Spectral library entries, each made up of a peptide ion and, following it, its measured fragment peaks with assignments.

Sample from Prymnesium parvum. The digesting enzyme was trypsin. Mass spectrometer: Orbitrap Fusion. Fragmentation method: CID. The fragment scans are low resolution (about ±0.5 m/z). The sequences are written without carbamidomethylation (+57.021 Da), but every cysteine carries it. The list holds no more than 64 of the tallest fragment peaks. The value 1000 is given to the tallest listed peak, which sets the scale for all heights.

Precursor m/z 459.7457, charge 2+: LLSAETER
147.16 : 45
155.10 : 20
161.06 : 21
173.15 : 27
175.17 : 33 "y1"
185.21 : 20
199.25 : 458 "a2"
200.24 : 62
201.09 : 86
203.16 : 24
212.14 : 24
213.11 : 71
227.18 : 392 "b2"
228.22 : 55
230.21 : 108
231.08 : 29
242.06 : 35
244.24 : 24
248.17 : 391
254.11 : 32
260.15 : 65
314.19 : 158 "b3"
345.27 : 90
361.22 : 63
367.20 : 31 "b4-H2O"
370.05 : 36
373.20 : 19
385.32 : 20 "b4"
405.24 : 51 "y3"
416.31 : 72
424.48 : 23
424.97 : 20
428.29 : 23
432.08 : 19
441.58 : 28
442.36 : 244
443.18 : 48
448.28 : 129
450.68 : 502 "parent-H2O++"
451.21 : 400
451.75 : 87
452.18 : 33
453.84 : 106
454.18 : 108
514.37 : 23 "b5"
534.23 : 62 "y4"
535.29 : 20 "y4 isotope"
547.29 : 25
551.73 : 29
605.27 : 47 "y5"
606.29 : 21 "y5 isotope"
648.23 : 27
648.58 : 21
687.27 : 21
688.30 : 41
689.29 : 24
692.36 : 1000 "y6"
693.37 : 427 "y6 isotope"
719.42 : 143
725.58 : 20
757.36 : 65
758.35 : 164
759.32 : 155
806.51 : 45
Posterior probability: 0.95

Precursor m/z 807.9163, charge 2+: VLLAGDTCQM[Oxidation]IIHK
266.24 : 141 "y2-H2O"
284.21 : 176 "y2"
326.25 : 115 "b3"
369.39 : 58 "a4"
397.25 : 221 "y3 or b4"
569.26 : 95 "b6"
610.21 : 85
613.22 : 77
634.83 : 91
645.58 : 204 "y11++"
647.81 : 72
652.31 : 52 "b7-H2O"
657.19 : 117
658.69 : 69
661.40 : 67
669.71 : 58
670.48 : 95 "b7"
693.23 : 83
701.96 : 749 "y12++"
702.60 : 103
722.40 : 53
726.20 : 94
735.23 : 94
735.83 : 56
744.49 : 65
745.31 : 74
758.36 : 58 "y13++"
762.46 : 75
763.04 : 58
763.81 : 61
764.48 : 68
768.33 : 56 "y6-NH3"
770.30 : 59
773.22 : 72
776.08 : 1000
776.63 : 188
785.31 : 130 "y6"
785.74 : 112
789.67 : 65
790.35 : 473
791.28 : 132
793.29 : 65
796.41 : 60
798.91 : 480 "parent-H2O++"
799.44 : 385
799.93 : 112
945.48 : 148 "y7"
946.50 : 75 "y7 isotope"
1042.48 : 70
1046.46 : 352 "y8"
1047.44 : 96 "y8 isotope"
1126.61 : 60
1154.60 : 64
1161.62 : 146 "y9"
1162.57 : 61 "y9 isotope"
1199.60 : 61
1218.57 : 668 "y10"
1219.53 : 360 "y10 isotope"
1256.51 : 71
1289.68 : 270 "y11"
1290.55 : 141 "y11 isotope"
1331.67 : 208 "b12"
1402.62 : 71 "y12"
1468.80 : 65 "b13"
Posterior probability: 0.99

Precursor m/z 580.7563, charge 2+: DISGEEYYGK
183.19 : 17
200.77 : 13
201.13 : 448 "a2"
202.15 : 38
204.19 : 52 "y2"
228.69 : 10
229.17 : 284 "b2"
230.08 : 21
316.15 : 84 "b3"
317.13 : 15
367.20 : 72 "y3"
466.67 : 80 "y8++"
467.11 : 38
474.15 : 16
484.11 : 11
502.22 : 52 "b5"
526.32 : 17
530.25 : 63 "y4"
549.34 : 43
549.72 : 10
563.33 : 19
571.80 : 188 "parent-H2O++"
572.29 : 122
572.84 : 10
573.32 : 26
613.28 : 18 "b6-H2O"
631.22 : 34 "b6"
635.35 : 20
659.27 : 66 "y5"
660.34 : 23 "y5 isotope"
776.37 : 11
788.34 : 36 "y6"
794.32 : 43 "b7"
795.34 : 12 "b7 isotope"
845.41 : 165 "y7"
846.37 : 72 "y7 isotope"
914.42 : 24 "y8-H2O"
932.47 : 1000 "y8"
933.42 : 386 "y8 isotope"
934.15 : 16
939.37 : 13 "b8-H2O"
957.40 : 69 "b8"
958.38 : 23 "b8 isotope"
1014.50 : 13
1015.54 : 12
Posterior probability: 0.99

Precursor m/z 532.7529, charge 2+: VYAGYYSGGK
175.13 : 25
185.19 : 46
235.15 : 347 "a2"
237.14 : 77
261.23 : 45 "y3"
263.18 : 423 "b2"
265.07 : 61
272.10 : 30
304.17 : 44
314.27 : 24
334.27 : 97 "b3"
358.30 : 28
391.22 : 28 "b4"
401.59 : 20
403.32 : 169
404.19 : 23
405.28 : 19
425.72 : 23
462.23 : 41
466.64 : 20
467.71 : 28
476.20 : 34
478.26 : 22
481.89 : 27
487.35 : 31
490.42 : 20
490.82 : 20
491.25 : 28
492.25 : 21
502.26 : 142
503.30 : 41
504.32 : 19
511.25 : 100 "y5"
514.32 : 123
515.18 : 34
515.57 : 20
520.64 : 23
523.21 : 137
523.86 : 130 "parent-H2O++"
526.27 : 151 "a5"
526.70 : 106
547.27 : 45
547.77 : 29
554.26 : 52 "b5"
565.23 : 35
587.81 : 24
593.81 : 33
596.80 : 65
597.33 : 44
634.26 : 20
636.24 : 22
660.34 : 28
665.91 : 142
666.41 : 89
672.34 : 21
674.36 : 49 "y6"
731.37 : 201 "y7"
751.43 : 41
802.39 : 1000 "y8"
821.50 : 21
850.51 : 43
880.42 : 80
951.41 : 39
965.40 : 35 "y9"
Posterior probability: 0.99